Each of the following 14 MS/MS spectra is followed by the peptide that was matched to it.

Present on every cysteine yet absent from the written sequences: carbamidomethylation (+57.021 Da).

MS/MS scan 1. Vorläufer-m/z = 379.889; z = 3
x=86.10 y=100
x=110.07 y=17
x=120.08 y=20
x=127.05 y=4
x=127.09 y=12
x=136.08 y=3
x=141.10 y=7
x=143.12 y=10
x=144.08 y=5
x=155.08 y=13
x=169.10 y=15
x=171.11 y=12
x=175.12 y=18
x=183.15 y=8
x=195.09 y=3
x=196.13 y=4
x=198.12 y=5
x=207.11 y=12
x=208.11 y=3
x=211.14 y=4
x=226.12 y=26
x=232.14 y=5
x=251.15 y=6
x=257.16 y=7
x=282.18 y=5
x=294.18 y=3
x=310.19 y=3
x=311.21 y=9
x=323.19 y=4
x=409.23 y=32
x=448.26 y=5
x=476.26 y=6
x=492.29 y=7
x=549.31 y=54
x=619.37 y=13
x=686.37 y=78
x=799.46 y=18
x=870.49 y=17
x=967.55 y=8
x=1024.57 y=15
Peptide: IGPALHGLFGR - almost certain, 99%
Elemental formula: C53H84N16O12
Share of listed intensity explained: 80%
Species: Verticillium dahliae
Observed mass: 1136.645 Da
Annotated peaks:
m/z 86.10: imm(L/I)
m/z 686.37: y6
m/z 549.31: y5
m/z 226.12: internal GPA
m/z 120.08: imm(F)
m/z 799.46: y7
m/z 175.12: y1
m/z 870.49: y8
m/z 110.07: imm(H)
m/z 169.10: internal PA
m/z 1024.57: y10
m/z 155.08: internal GP
m/z 171.11: b2
m/z 127.09: internal GP-CO
m/z 143.12: a2
m/z 967.55: y9
m/z 141.10: internal PA-CO
m/z 492.29: y4
m/z 476.26: internal PALHG
m/z 251.15: internal LH
m/z 282.18: internal PAL
m/z 232.14: y2
m/z 323.19: y9^3
m/z 195.09: internal HG

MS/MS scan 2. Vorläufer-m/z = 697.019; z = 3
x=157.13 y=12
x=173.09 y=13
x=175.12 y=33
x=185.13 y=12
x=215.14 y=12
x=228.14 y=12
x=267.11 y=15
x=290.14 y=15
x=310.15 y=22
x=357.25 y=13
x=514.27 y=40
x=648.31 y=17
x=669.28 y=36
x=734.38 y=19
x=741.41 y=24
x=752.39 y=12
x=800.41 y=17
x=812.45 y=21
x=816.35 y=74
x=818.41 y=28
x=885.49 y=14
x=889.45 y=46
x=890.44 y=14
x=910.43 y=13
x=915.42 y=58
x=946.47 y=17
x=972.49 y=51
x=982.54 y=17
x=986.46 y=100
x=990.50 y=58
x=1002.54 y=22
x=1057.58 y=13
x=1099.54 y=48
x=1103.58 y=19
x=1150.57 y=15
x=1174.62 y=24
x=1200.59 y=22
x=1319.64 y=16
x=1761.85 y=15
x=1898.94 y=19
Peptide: TAHELSLHTIAVFSYEDR - almost certain, 99%
Elemental formula: C93H141N25O30
Share of listed intensity explained: 73%
Observed mass: 2088.035 Da
Annotated peaks:
m/z 986.46: y8
m/z 816.35: y6
m/z 915.42: y7
m/z 990.50: b9
m/z 972.49: b9-H2O
m/z 1099.54: y9
m/z 889.45: b8
m/z 669.28: y5
m/z 175.12: y1
m/z 1174.62: b11
m/z 310.15: b3
m/z 1200.59: y10
m/z 734.38: b7-H2O
m/z 1898.94: y16-H2O
m/z 1103.58: b10
m/z 1319.64: y11-H2O
m/z 1761.85: y15-H2O
m/z 290.14: y2
m/z 267.11: internal HE
m/z 890.44: y15^2
m/z 173.09: b2
m/z 157.13: internal IA-CO
m/z 215.14: internal TI
m/z 185.13: internal IA
m/z 752.39: b7

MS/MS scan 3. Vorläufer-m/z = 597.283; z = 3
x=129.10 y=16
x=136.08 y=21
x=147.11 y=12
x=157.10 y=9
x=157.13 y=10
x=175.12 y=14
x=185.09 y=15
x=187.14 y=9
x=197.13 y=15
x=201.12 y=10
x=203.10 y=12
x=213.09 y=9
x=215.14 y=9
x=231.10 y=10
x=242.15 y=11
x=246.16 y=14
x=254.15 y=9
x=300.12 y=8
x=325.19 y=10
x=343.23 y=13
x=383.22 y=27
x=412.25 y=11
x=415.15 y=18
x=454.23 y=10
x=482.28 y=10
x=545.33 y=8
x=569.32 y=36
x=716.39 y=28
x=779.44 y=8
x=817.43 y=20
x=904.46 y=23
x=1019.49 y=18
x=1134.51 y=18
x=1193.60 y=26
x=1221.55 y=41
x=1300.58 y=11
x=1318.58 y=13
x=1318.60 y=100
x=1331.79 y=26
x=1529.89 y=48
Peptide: AGLTEPSDDSTFSVHAR - almost certain, 99%
Elemental formula: C75H116N22O29
Share of listed intensity explained: 63%
Observed mass: 1788.827 Da
Annotated peaks:
m/z 1318.60: y12
m/z 569.32: y5
m/z 716.39: y6
m/z 383.22: y3
m/z 904.46: y8
m/z 817.43: y7
m/z 415.15: internal PSDD
m/z 1134.51: y10
m/z 1019.49: y9
m/z 185.09: internal PS
m/z 197.13: internal LT-H2O
m/z 175.12: y1
m/z 246.16: y2
m/z 203.10: internal TE-CO
m/z 242.15: b3
m/z 1300.58: y12-H2O
m/z 454.23: b5-H2O
m/z 482.28: y4
m/z 231.10: internal TE
m/z 325.19: b4-H2O
m/z 213.09: internal TE-H2O
m/z 187.14: internal LT-CO
m/z 157.10: internal PS-CO
m/z 215.14: internal LT
m/z 300.12: internal PSD

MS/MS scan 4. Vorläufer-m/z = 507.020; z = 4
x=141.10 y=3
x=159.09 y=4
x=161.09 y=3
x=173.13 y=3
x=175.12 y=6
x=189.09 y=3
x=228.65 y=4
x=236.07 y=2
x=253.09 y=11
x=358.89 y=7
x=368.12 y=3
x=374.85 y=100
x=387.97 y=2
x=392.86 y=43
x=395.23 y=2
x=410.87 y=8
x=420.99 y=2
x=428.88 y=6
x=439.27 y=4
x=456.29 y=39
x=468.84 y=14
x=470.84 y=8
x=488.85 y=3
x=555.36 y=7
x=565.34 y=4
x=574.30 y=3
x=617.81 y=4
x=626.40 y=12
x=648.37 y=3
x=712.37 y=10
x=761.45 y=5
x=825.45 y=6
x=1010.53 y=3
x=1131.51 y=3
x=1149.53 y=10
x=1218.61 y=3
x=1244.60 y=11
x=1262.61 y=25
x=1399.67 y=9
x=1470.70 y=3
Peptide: DHDEAALRPGSLHAVPAIR - highly likely, 90%
Elemental formula: C87H141N29O27
Share of listed intensity explained: 37%
Species: Verticillium dahliae
Observed mass: 2024.051 Da
Annotated peaks:
m/z 456.29: y4
m/z 1262.61: b12
m/z 626.40: y6
m/z 253.09: b2
m/z 1244.60: b12-H2O
m/z 1149.53: b11
m/z 1399.67: b13
m/z 555.36: y5
m/z 175.12: y1
m/z 439.27: y4-NH3
m/z 228.65: y4^2
m/z 1131.51: b11-H2O
m/z 1470.70: b14
m/z 368.12: b3

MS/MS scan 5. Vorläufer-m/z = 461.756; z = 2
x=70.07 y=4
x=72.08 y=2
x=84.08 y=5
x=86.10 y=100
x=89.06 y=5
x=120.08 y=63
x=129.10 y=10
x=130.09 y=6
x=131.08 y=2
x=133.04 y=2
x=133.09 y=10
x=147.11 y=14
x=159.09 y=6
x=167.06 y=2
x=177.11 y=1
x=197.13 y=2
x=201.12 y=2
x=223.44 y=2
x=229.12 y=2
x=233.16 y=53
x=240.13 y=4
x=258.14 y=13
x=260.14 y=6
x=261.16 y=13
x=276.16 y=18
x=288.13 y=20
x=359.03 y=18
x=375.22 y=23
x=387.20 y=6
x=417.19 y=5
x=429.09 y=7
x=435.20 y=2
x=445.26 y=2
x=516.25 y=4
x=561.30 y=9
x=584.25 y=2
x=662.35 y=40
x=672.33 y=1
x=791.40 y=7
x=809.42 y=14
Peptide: LFTWVEK - almost certain, 99%
Elemental formula: C46H67N9O11
Share of listed intensity explained: 85%
Observed mass: 921.497 Da
Annotated peaks:
m/z 86.10: imm(L/I)
m/z 120.08: imm(F)
m/z 233.16: a2
m/z 662.35: y5
m/z 375.22: y3
m/z 288.13: internal TW
m/z 276.16: y2
m/z 147.11: y1
m/z 809.42: y6
m/z 258.14: y2-H2O
m/z 261.16: b2
m/z 129.10: y1-H2O
m/z 561.30: y4
m/z 260.14: internal TW-CO
m/z 387.20: internal TWV
m/z 130.09: y1-NH3
m/z 159.09: imm(W)
m/z 84.08: imm(K-NH3)
m/z 516.25: internal TWVE
m/z 229.12: internal VE
m/z 72.08: imm(V)
m/z 435.20: internal FTW
m/z 201.12: internal VE-CO

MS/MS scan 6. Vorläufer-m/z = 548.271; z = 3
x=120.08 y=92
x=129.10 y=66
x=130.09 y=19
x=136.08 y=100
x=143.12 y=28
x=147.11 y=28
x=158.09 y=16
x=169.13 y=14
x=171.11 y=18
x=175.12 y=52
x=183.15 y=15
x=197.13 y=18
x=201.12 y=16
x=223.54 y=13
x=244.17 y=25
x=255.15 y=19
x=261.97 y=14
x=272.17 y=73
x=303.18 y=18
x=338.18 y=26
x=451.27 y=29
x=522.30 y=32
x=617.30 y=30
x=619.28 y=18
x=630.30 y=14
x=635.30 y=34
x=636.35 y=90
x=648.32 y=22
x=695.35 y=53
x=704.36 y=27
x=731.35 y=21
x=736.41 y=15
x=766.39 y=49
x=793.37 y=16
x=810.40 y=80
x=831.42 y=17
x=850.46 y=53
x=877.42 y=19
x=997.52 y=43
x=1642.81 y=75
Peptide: NRFETTQAFFEPR - highly likely, 90%
Elemental formula: C74H107N21O22
Share of listed intensity explained: 36%
Observed mass: 1641.791 Da
Annotated peaks:
m/z 120.08: imm(F)
m/z 1642.81: precursor
m/z 272.17: y2
m/z 695.35: y5
m/z 175.12: y1
m/z 766.39: y6
m/z 648.32: b5
m/z 731.35: b6-H2O
m/z 255.15: y2-NH3
m/z 877.42: b7
m/z 158.09: y1-NH3
m/z 630.30: b5-H2O

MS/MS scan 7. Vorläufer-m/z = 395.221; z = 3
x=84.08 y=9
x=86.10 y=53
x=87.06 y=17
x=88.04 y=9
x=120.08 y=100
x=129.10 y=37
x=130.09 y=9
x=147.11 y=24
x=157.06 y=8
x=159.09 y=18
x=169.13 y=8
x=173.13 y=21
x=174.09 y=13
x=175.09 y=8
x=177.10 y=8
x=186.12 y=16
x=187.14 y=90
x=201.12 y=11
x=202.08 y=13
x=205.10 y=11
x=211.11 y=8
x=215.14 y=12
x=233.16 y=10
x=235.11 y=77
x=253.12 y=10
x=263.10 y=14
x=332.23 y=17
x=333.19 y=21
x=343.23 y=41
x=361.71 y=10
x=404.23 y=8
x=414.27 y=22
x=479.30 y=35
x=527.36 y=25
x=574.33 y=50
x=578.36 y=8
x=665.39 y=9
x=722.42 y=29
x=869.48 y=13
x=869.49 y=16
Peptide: NSIFGSVFGKK - almost certain, 99%
Elemental formula: C55H86N14O15
Share of listed intensity explained: 46%
Observed mass: 1182.641 Da
Annotated peaks:
m/z 120.08: imm(F)
m/z 86.10: imm(L/I)
m/z 129.10: y1-H2O
m/z 479.30: y4
m/z 722.42: y7
m/z 147.11: y1
m/z 333.19: internal FGK
m/z 332.23: y3
m/z 87.06: a1
m/z 869.49: y8
m/z 174.09: a2
m/z 202.08: b2
m/z 361.71: y7^2
m/z 84.08: imm(K-NH3)
m/z 130.09: y1-NH3
m/z 665.39: y6
m/z 578.36: y5

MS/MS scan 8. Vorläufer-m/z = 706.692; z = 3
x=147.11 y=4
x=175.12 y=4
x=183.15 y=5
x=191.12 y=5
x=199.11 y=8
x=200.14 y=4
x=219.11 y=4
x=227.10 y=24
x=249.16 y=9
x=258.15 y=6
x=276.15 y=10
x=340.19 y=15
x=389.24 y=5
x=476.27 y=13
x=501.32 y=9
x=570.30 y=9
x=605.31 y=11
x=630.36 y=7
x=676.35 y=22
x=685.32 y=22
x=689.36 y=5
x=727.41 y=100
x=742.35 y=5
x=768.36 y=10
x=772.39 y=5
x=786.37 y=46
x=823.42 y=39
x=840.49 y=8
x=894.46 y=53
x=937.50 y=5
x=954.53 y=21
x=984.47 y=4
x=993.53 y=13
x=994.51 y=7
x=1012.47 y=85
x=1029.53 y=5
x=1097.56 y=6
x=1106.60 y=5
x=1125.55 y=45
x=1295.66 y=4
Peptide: RGQLDDTPELVAFAESLEK - almost certain, 99%
Elemental formula: C92H148N24O33
Share of listed intensity explained: 70%
Species: Verticillium dahliae
Observed mass: 2117.054 Da
Annotated peaks:
m/z 1012.47: b9
m/z 894.46: y8
m/z 786.37: b7
m/z 1125.55: b10
m/z 823.42: y7
m/z 227.10: internal PE
m/z 685.32: b6
m/z 676.35: y6
m/z 340.19: internal PEL
m/z 476.27: y4
m/z 993.53: y9
m/z 605.31: y5
m/z 276.15: y2
m/z 768.36: b7-H2O
m/z 570.30: b5
m/z 199.11: internal TP
m/z 1097.56: a10
m/z 258.15: y2-H2O
m/z 1106.60: y10
m/z 389.24: y3
m/z 191.12: internal AF-CO
m/z 1295.66: b12
m/z 219.11: internal AF
m/z 147.11: y1

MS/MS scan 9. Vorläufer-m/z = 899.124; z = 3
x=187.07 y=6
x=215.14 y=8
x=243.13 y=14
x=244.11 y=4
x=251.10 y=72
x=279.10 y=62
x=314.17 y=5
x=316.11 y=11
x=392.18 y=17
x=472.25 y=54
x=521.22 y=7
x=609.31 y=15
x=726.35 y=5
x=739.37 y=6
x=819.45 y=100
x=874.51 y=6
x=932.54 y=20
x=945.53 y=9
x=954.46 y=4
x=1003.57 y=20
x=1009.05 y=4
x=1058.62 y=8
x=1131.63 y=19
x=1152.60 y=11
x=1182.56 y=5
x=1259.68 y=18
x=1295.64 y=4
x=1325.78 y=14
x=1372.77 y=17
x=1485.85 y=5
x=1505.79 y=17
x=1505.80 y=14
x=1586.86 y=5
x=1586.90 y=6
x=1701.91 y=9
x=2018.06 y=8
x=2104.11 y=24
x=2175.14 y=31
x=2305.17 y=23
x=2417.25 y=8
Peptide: DYIEASSDLDTLLQQALPLHPAER - almost certain, 99%
Elemental formula: C118H187N31O41
Share of listed intensity explained: 79%
Observed mass: 2694.350 Da
Annotated peaks:
m/z 819.45: y7
m/z 251.10: a2
m/z 279.10: b2
m/z 472.25: y4
m/z 2175.14: y20
m/z 2104.11: y19
m/z 932.54: y8
m/z 1003.57: y9
m/z 1131.63: y10
m/z 1259.68: y11
m/z 1372.77: y12
m/z 392.18: b3
m/z 609.31: y5
m/z 243.13: internal IE
m/z 1152.60: y21^2
m/z 1701.91: y15
m/z 215.14: internal TL
m/z 2417.25: y22
m/z 521.22: b4
m/z 1586.90: y14
m/z 1485.85: y13
m/z 314.17: internal IEA
m/z 1009.05: y18^2

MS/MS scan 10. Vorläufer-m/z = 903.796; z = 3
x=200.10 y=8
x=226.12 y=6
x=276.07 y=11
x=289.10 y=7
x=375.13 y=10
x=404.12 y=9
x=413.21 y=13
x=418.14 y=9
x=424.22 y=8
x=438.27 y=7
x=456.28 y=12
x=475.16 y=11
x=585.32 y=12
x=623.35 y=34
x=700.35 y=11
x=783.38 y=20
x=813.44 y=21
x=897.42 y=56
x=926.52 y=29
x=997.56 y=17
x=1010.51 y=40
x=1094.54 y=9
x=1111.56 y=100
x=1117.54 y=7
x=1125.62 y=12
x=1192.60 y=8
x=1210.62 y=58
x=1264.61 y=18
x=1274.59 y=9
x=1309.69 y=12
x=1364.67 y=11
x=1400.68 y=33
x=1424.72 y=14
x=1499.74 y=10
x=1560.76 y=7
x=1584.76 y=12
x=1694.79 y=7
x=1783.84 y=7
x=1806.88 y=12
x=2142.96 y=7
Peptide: VDKLEDLLAQCDVVTINCPLHEK - highly likely, 90%
Elemental formula: C116H193N31O39S2
Share of listed intensity explained: 84%
Observed mass: 2708.366 Da
Annotated peaks:
m/z 1111.56: y9
m/z 1210.62: y10
m/z 897.42: y7
m/z 1010.51: y8
m/z 623.35: y5
m/z 1400.68: b12
m/z 926.52: b8
m/z 813.44: b7
m/z 783.38: y6
m/z 997.56: b9
m/z 1424.72: y12
m/z 413.21: y3
m/z 1125.62: b10
m/z 585.32: b5
m/z 456.28: b4
m/z 1584.76: y13
m/z 1309.69: y11
m/z 276.07: internal CD
m/z 700.35: b6
m/z 1499.74: b13
m/z 375.13: internal CDV
m/z 1094.54: y9-NH3
m/z 404.12: internal QCD
m/z 200.10: internal AQ
m/z 1694.79: y14-H2O
m/z 438.27: b4-H2O
m/z 1783.84: y15
m/z 289.10: internal QC

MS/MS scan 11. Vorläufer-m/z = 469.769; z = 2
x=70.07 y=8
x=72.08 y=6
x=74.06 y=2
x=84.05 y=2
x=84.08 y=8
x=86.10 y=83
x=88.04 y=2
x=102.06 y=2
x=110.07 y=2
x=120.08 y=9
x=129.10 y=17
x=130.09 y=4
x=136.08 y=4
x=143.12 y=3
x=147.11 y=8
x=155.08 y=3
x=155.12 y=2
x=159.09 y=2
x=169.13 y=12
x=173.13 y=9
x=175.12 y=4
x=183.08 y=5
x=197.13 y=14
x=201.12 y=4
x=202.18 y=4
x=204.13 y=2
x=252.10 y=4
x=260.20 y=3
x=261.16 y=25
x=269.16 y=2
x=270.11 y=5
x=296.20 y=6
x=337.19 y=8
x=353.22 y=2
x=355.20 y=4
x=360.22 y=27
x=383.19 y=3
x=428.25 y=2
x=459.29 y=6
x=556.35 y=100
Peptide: [Gln->pyro-Glu]-QASLPVVGGK - almost certain, 99%
Elemental formula: C42H71N11O13
Share of listed intensity explained: 88%
Species: Verticillium dahliae
Observed mass: 937.523 Da
Annotated peaks:
m/z 556.35: y6
m/z 86.10: imm(L/I)
m/z 360.22: y4
m/z 261.16: y3
m/z 129.10: y1-H2O
m/z 197.13: internal PV
m/z 169.13: internal PV-CO
m/z 173.13: internal SL-CO
m/z 70.07: imm(P)
m/z 147.11: y1
m/z 84.08: imm(K-NH3)
m/z 459.29: y5
m/z 72.08: imm(V)
m/z 296.20: internal PVV
m/z 183.08: b2
m/z 270.11: b3
m/z 130.09: y1-NH3
m/z 201.12: internal SL
m/z 355.20: a4
m/z 252.10: b3-H2O
m/z 155.08: a2
m/z 383.19: b4
m/z 204.13: y2
m/z 353.22: internal PVVG
m/z 84.05: a1

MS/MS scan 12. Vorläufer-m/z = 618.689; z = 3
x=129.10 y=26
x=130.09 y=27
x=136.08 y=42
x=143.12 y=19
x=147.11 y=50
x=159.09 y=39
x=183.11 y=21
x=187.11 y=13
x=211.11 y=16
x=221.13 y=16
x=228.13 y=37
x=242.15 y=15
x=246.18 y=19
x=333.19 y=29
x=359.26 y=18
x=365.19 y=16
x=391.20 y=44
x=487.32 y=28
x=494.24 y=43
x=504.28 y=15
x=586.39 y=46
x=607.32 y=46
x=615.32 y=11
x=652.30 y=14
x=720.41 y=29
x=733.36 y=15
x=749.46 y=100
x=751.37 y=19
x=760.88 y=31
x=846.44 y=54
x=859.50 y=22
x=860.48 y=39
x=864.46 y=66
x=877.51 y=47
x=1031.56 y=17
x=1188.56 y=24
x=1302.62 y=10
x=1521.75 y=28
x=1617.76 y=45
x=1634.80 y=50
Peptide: VQHEILSGLQYVQIVK - almost certain, 99%
Elemental formula: C85H140N22O24
Share of listed intensity explained: 66%
Observed mass: 1853.045 Da
Annotated peaks:
m/z 749.46: y6
m/z 864.46: b8
m/z 846.44: b8-H2O
m/z 147.11: y1
m/z 877.51: y7
m/z 607.32: b5
m/z 586.39: y5
m/z 391.20: internal QYV
m/z 494.24: b4
m/z 136.08: imm(Y)
m/z 860.48: y7-NH3
m/z 228.13: b2
m/z 720.41: b6
m/z 487.32: y4
m/z 130.09: y1-NH3
m/z 129.10: y1-H2O
m/z 246.18: y2
m/z 359.26: y3
m/z 365.19: b3
m/z 211.11: b2-NH3
m/z 242.15: internal LQ
m/z 504.28: internal LQYV

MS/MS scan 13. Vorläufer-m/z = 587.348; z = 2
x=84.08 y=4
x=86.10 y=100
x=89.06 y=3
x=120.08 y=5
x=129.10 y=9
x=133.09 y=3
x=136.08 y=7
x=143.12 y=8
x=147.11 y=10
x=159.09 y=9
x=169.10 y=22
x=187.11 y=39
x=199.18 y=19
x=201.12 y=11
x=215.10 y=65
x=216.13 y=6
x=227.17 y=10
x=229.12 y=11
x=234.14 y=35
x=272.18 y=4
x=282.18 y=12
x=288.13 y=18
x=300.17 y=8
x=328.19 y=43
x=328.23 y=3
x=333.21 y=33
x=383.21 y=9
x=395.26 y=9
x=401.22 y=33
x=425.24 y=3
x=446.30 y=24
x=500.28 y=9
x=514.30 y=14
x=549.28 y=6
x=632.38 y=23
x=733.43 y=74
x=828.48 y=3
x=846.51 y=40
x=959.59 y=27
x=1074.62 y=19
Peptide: VDLLTWLVSK - almost certain, 99%
Elemental formula: C56H92N12O15
Share of listed intensity explained: 90%
Species: Verticillium dahliae
Observed mass: 1172.681 Da
Annotated peaks:
m/z 86.10: imm(L/I)
m/z 733.43: y6
m/z 215.10: b2
m/z 328.19: b3
m/z 846.51: y7
m/z 187.11: a2
m/z 234.14: y2
m/z 401.22: internal LTW
m/z 333.21: y3
m/z 959.59: y8
m/z 446.30: y4
m/z 632.38: y5
m/z 199.18: internal LL-CO
m/z 1074.62: y9
m/z 288.13: internal TW
m/z 514.30: internal LLTW
m/z 201.12: internal DL-CO
m/z 229.12: internal DL
m/z 147.11: y1
m/z 227.17: internal LL
m/z 500.28: internal TWLV
m/z 383.21: internal LTW-H2O
m/z 129.10: y1-H2O
m/z 159.09: imm(W)
m/z 300.17: internal WL
m/z 216.13: y2-H2O
m/z 84.08: imm(K-NH3)
m/z 272.18: internal WL-CO
m/z 328.23: internal LLT

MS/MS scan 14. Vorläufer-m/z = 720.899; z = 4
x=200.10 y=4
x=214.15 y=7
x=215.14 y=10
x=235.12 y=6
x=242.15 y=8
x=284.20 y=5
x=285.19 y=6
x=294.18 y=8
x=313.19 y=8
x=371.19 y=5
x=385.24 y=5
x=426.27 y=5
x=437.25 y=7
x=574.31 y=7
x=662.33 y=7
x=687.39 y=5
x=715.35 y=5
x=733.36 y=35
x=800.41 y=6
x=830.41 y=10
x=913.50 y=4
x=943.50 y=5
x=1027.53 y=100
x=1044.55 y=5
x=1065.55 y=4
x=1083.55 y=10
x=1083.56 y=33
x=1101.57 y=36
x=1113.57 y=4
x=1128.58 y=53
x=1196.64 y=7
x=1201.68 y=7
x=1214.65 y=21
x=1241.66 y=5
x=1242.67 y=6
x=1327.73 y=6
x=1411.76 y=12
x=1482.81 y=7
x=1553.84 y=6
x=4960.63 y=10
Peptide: HPLNAEAPLTGLLAAGLITPNELHYVR - almost certain, 99%
Elemental formula: C131H210N36O37
Share of listed intensity explained: 85%
Observed mass: 2879.567 Da
Annotated peaks:
m/z 1027.53: y8
m/z 1128.58: y9
m/z 1101.57: b11
m/z 733.36: b7
m/z 1083.56: b11-H2O
m/z 1214.65: b12
m/z 1411.76: y12
m/z 215.14: internal LT
m/z 830.41: b8
m/z 242.15: internal AGL
m/z 313.19: internal LAAG
m/z 574.31: y4
m/z 1482.81: y13
m/z 437.25: y3
m/z 1196.64: b12-H2O
m/z 662.33: b6
m/z 1242.67: y10 M+1
m/z 235.12: b2
m/z 1327.73: b13
m/z 1553.84: y14
m/z 284.20: internal GLL
m/z 943.50: b9
m/z 687.39: y5
m/z 715.35: b7-H2O
m/z 385.24: internal LTGL
m/z 1241.66: y10
m/z 1044.55: b10
m/z 200.10: internal AAG

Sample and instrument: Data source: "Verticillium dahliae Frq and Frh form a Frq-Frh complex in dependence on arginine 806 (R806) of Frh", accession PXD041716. Origin (species): Verticillium dahliae JR2. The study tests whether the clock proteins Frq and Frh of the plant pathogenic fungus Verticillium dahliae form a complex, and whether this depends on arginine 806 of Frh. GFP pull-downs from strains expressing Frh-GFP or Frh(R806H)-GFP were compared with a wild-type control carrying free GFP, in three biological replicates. The digest was prepared with trypsin. Recorded on Q Exactive HF. The peak lists were processed by MaxQuant, which moves fragments of known charge to their 1+ m/z.